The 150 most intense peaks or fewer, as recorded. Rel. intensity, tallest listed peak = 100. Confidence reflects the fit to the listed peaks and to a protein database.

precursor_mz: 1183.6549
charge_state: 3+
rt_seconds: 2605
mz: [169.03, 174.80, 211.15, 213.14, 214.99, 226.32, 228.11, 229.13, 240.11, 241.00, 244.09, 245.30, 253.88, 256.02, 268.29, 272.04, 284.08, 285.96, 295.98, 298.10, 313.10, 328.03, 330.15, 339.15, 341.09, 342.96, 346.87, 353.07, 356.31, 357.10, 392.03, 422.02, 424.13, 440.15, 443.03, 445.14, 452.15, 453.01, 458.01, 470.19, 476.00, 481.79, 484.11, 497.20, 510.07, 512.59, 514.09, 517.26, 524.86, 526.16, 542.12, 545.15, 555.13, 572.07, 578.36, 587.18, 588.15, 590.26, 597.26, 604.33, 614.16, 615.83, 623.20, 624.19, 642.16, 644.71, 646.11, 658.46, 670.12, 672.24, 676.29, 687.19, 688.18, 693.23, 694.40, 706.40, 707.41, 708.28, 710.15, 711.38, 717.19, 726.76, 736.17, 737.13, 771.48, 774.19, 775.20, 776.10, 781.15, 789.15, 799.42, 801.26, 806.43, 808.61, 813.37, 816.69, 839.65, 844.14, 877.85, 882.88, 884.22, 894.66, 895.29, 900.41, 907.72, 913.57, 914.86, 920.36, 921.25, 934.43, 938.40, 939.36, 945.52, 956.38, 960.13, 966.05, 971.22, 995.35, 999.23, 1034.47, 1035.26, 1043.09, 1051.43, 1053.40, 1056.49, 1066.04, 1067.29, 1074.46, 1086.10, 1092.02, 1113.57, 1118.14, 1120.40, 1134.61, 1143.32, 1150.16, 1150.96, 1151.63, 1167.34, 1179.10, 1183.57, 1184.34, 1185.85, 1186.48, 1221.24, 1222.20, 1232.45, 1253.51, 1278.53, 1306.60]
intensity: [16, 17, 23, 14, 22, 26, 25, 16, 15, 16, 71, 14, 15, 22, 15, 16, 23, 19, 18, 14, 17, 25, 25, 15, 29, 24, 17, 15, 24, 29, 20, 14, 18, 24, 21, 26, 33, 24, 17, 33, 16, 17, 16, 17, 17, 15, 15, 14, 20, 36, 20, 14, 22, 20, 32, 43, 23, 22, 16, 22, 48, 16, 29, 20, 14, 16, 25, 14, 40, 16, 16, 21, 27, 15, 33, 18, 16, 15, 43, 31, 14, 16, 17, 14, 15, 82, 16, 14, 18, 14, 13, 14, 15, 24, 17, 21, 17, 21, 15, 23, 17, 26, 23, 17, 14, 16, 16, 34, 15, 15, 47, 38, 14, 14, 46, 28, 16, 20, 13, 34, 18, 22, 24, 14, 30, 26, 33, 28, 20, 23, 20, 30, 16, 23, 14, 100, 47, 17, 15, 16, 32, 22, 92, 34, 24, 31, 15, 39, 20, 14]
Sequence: TLALALQQVGLAAPAPDPVTAAIISDWLETHIPR, probability 0.90
Elemental formula: C162H262N42O47 | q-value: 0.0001 | From protein: AT31531p (Liprin-beta, Q9VU88) | Protein's organism: Drosophila melanogaster | Observed mass: 3547.943 Da | Residues the ladder does not order: T1-L2, L4-A5, L6-V9, A13-A15, P16-D17, P18-I23, S25-D26, W27-E29, T30-I32, P33-R34
Ions assigned: 214.99 = b2; 272.04 = y2; 285.96 = b3; 452.15 = b5-H2O; 470.19 = b5; 526.16 = y8^2; 623.20 = y5; 938.40 = b9; 960.13 = y17^2; 995.35 = b10; 1051.43 = y8; 1066.04 = y19^2; 1092.02 = b23^2; 1150.16 = y21^2 or y33^3; 1185.85 = y22^2; 1221.24 = y23^2; 1253.51 = y10

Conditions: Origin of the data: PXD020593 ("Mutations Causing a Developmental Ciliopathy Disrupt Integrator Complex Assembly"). The study covers Drosophila melanogaster and Homo sapiens. Sample details: strain: S2. enzyme=trypsin. Which instrument? Orbitrap Fusion. Fragments were measured at unit resolution, so match them within 0.5 m/z.